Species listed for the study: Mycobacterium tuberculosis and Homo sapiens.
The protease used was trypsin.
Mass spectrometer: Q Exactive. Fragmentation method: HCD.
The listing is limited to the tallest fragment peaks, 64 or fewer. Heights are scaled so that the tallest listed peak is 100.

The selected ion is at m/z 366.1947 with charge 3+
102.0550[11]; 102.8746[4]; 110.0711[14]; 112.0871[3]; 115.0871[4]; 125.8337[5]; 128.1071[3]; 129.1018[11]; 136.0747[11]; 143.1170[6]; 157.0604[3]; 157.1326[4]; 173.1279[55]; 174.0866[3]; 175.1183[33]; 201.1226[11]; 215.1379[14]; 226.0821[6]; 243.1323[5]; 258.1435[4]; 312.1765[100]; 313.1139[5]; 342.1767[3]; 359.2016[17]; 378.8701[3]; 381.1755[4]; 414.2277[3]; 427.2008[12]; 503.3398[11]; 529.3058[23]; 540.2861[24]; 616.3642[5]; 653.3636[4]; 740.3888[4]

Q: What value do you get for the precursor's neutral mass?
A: Computed: 1095.562 Da. Method: (m/z − 1.00728) × 3.

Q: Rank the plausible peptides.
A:
1) LENSLLDHR: high, 99%

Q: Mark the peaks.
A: 102.0550 [immonium E] | 110.0711 [immonium H] | 112.0871 [immonium R-NH3] | 173.1279 [internal SL-CO] | 175.1183 [y1] | 201.1226 [internal SL] | 215.1379 [a2] | 243.1323 [b2] | 312.1765 [y2] | 427.2008 [y3] | 540.2861 [y4] | 653.3636 [y5]

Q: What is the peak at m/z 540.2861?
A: Peak m/z 540.2861 -> y4: the last 4 residues (LDHR), charge 1+.

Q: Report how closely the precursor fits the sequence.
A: The expected m/z is 366.1964, making the error -4.6 ppm.

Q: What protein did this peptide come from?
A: Carbonic anhydrase 6 (CA6, P23280, Homo sapiens), residues 247 to 255.